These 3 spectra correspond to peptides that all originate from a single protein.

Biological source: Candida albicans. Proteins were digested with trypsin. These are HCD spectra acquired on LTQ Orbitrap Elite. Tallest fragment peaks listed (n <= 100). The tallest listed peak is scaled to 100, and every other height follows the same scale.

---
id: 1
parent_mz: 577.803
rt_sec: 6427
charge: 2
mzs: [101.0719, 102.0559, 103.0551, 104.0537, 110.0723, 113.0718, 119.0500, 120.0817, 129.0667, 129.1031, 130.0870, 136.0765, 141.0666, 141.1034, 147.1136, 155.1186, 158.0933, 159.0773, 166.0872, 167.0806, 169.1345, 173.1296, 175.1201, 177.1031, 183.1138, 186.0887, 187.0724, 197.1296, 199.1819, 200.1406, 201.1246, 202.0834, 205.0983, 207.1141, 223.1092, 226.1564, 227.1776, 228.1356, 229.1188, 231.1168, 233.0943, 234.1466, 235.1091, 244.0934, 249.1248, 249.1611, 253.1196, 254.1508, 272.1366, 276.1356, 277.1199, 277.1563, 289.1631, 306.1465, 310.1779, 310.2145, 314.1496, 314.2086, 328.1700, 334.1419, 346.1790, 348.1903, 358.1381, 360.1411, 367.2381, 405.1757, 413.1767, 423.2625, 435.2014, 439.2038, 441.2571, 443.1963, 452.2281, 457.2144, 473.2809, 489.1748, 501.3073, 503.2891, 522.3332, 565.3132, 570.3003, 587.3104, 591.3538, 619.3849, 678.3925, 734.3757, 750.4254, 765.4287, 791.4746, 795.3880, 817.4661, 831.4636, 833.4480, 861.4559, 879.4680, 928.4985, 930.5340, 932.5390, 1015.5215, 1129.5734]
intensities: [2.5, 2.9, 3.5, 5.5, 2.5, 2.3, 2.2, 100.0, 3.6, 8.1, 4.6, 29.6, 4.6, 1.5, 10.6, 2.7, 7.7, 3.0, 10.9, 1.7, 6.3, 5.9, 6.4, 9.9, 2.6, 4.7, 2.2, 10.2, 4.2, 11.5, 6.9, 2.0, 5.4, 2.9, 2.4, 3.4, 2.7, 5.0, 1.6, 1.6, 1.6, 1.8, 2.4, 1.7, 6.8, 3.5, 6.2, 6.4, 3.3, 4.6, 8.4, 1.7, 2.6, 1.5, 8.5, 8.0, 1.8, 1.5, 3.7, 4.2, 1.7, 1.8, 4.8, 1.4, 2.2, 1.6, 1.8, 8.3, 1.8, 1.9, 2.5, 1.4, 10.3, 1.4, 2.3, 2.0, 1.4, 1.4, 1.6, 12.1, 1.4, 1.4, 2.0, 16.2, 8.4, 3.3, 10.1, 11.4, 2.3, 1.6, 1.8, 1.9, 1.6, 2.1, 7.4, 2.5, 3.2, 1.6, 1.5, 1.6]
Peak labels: 101.0719 = a(2), 102.0559 = E immonium, 104.0537 = M immonium, 120.0817 = F immonium, 129.0667 = b(2), 129.1031 = y(1)-H2O, 130.0870 = y(1)-NH3, 136.0765 = Y immonium, 147.1136 = y(1), 169.1345 = internal PV-CO, 177.1031 = internal GF-CO, 197.1296 = internal PV, 205.0983 = internal GF, 249.1248 = internal FE-CO, 249.1611 = internal LY-CO, 276.1356 = b(3), 277.1199 = internal FE, 277.1563 = internal LY, 310.1779 = y(2), 310.2145 = internal PVL, 328.1700 = internal MPV, 334.1419 = internal GFE, 405.1757 = b(4), 423.2625 = y(3), 441.2571 = internal MPVL, 457.2144 = internal EMPV, 473.2809 = internal PVLY, 522.3332 = y(4), 619.3849 = y(5), 750.4254 = y(6), 861.4559 = y(7)-H2O, 879.4680 = y(7)
Candidate: AGFEMPVLYK
How sure: 99%
Other candidates: n/a

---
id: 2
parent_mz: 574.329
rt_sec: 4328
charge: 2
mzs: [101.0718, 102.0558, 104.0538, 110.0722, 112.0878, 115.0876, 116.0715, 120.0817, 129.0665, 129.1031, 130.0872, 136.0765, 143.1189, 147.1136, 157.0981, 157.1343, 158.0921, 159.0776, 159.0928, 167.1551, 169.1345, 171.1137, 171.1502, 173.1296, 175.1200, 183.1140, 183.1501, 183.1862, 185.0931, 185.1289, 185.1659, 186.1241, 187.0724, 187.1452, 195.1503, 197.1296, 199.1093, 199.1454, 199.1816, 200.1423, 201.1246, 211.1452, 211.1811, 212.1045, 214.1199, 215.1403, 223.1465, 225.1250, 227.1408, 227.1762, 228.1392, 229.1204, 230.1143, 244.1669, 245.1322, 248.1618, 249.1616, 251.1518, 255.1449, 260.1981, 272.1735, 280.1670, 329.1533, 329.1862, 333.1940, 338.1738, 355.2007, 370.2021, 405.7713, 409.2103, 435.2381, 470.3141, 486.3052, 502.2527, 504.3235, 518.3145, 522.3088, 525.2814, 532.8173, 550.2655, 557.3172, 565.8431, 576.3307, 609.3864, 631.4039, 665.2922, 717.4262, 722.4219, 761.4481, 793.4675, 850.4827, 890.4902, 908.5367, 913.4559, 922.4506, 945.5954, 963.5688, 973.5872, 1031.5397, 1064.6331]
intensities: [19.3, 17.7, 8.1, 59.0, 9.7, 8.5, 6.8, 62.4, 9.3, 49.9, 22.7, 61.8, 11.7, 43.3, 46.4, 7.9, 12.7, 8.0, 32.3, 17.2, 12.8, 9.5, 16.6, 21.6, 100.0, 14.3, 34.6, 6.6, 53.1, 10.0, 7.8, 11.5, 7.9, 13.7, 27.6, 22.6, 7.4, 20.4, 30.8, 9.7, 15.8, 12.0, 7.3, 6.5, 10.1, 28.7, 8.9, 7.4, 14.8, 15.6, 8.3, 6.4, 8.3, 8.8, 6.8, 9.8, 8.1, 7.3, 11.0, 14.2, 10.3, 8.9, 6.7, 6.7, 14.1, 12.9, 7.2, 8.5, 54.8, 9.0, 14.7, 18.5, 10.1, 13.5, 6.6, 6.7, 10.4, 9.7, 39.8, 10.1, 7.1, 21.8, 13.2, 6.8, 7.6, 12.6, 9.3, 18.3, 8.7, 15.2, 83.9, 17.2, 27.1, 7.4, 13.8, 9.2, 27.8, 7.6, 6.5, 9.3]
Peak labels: 112.0878 = R-NH3 immonium, 136.0765 = Y immonium, 157.0981 = a(2), 158.0921 = y(1)-NH3, 175.1200 = y(1), 185.0931 = b(2), 212.1045 = internal GAT-H2O, 230.1143 = internal GAT, 280.1670 = b(3)-H2O, 329.1862 = internal GATV, 355.2007 = b(4), 522.3088 = y(4), 722.4219 = y(6), 793.4675 = y(7), 850.4827 = y(8), 963.5688 = y(9)
Candidate: SPIGATVYLAR
How sure: 99%
Other candidates: n/a

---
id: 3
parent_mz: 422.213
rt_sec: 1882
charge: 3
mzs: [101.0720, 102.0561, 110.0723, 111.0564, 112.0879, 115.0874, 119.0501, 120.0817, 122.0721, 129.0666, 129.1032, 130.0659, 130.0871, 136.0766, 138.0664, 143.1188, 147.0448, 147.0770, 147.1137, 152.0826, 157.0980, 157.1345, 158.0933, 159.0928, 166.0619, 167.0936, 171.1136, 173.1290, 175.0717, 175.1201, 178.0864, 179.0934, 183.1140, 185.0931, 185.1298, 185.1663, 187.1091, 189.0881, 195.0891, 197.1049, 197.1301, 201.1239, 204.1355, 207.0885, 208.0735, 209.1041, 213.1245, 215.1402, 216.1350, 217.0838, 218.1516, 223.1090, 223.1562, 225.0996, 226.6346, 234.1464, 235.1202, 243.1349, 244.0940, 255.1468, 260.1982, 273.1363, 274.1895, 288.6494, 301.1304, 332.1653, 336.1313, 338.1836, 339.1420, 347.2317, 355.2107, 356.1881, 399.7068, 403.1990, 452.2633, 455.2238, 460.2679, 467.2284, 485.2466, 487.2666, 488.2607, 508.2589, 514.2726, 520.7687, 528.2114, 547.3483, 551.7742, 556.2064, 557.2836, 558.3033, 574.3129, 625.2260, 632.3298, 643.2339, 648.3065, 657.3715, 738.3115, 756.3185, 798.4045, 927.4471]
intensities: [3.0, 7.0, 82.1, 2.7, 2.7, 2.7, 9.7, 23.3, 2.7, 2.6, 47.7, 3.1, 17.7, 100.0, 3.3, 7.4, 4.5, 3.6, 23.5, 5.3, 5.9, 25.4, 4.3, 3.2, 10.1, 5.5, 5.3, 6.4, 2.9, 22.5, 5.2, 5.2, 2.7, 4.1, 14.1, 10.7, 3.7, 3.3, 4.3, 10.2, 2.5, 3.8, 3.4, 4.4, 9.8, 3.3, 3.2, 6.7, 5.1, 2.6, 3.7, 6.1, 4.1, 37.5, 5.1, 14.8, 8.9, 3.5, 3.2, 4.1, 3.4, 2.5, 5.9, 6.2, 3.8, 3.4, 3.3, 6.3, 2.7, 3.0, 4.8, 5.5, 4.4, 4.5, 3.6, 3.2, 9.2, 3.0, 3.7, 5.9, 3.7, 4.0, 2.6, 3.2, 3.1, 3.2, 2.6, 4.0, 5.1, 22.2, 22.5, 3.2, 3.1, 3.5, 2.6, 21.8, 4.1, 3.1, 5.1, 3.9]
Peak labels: 102.0561 = E immonium, 110.0723 = H immonium, 112.0879 = R-NH3 immonium, 158.0933 = y(1)-NH3, 159.0928 = W immonium, 175.1201 = y(1), 197.1049 = a(2), 207.0885 = b(2)-H2O, 225.0996 = b(2), 274.1895 = y(2), 338.1836 = b(3), 339.1420 = internal SHN, 356.1881 = y(5)^2+, 399.7068 = y(6)^2+, 455.2238 = y(7)-H2O^2+, 460.2679 = y(3), 467.2284 = b(4), 520.7687 = y(8)^2+, 557.2836 = y(4)-NH3, 574.3129 = y(4), 798.4045 = y(6), 927.4471 = y(7)
Candidate: SHIESHNWVR
How sure: 99%
Other candidates: n/a

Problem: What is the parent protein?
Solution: Aminomethyltransferase (GCV1, A0A1D8PPW9).

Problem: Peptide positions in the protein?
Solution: AGFEMPVLYK (36-45), SHIESHNWVR (48-57), SPIGATVYLAR (193-203).

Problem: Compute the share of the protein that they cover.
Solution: Sequence coverage: 31/394 residues, 8%.